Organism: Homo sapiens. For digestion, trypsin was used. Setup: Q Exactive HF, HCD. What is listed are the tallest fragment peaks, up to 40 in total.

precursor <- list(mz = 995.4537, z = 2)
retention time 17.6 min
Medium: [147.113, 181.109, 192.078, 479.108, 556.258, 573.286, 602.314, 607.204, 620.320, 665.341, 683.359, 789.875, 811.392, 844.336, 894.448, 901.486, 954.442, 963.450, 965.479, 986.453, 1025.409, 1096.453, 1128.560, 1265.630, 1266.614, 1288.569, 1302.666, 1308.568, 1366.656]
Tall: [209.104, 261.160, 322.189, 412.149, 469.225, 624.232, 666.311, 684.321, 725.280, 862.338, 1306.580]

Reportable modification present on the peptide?
Yes, oxidation on M4 and trioxidation on C15.

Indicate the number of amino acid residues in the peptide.
17 residues in total.

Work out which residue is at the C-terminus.
Lysine [K].

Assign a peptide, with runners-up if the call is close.
AHLM(+15.99)SQPLAYHTPDC(+47.98)NK
Reliability: high

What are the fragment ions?
m/z 147.113: y1
m/z 181.109: a2
m/z 209.104: b2
m/z 261.160: y2
m/z 322.189: b3
m/z 412.149: y3
m/z 469.225: b4
m/z 556.258: b5
m/z 607.204: y5-NH3
m/z 620.320: b6-CH4SO
m/z 624.232: y5
m/z 666.311: b6-H2O
m/z 683.359: internal PLAYHT
m/z 684.321: b6
m/z 725.280: y6
m/z 789.875: b14^2+
m/z 844.336: y7-H2O
m/z 862.338: y7
m/z 894.448: b8
m/z 963.450: precursor-CH4SO^2+
m/z 965.479: b9
m/z 986.453: precursor-H2O^2+
m/z 1025.409: y8
m/z 1096.453: y9
m/z 1128.560: b10
m/z 1265.630: b11
m/z 1288.569: y11-H2O
m/z 1302.666: b12-CH4SO
m/z 1306.580: y11
m/z 1366.656: b12

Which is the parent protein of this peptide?
Betaine--homocysteine S-methyltransferase 1 (BHMT, Q93088), residues 242 to 258.

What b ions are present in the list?
b2, b3, b4, b5, b6, b8, b9, b10, b11, b12 and b14.